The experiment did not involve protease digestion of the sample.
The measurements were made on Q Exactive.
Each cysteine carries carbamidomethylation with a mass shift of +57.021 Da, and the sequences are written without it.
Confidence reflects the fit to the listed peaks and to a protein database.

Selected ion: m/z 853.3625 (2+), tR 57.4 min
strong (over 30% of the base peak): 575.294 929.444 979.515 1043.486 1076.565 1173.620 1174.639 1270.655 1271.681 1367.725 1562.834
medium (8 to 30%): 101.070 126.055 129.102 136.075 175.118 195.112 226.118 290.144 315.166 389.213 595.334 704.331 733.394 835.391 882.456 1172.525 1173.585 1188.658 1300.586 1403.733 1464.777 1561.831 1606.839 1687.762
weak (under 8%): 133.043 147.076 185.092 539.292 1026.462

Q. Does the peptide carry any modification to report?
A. No reportable modification.

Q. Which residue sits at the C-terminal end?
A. Arginine, written R.

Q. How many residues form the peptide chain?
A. Residues: 14.

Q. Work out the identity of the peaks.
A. y1 +R at 175.118, y2 +D at 290.144, y3 +V at 389.213, y4 +W at 575.294, y5 +E at 704.331, y7 +PQ at 929.444, y8 +N at 1043.486, y9 +E at 1172.525, y10 +Q at 1300.586, y8-NH3 at 1026.462, imm Q at 101.070, imm C(cam) at 133.043

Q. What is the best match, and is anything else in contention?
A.
* TSGCQENPQEWVDR [99%]

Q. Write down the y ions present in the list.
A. y1, y2, y3, y4, y5, y7, y8, y9 and y10.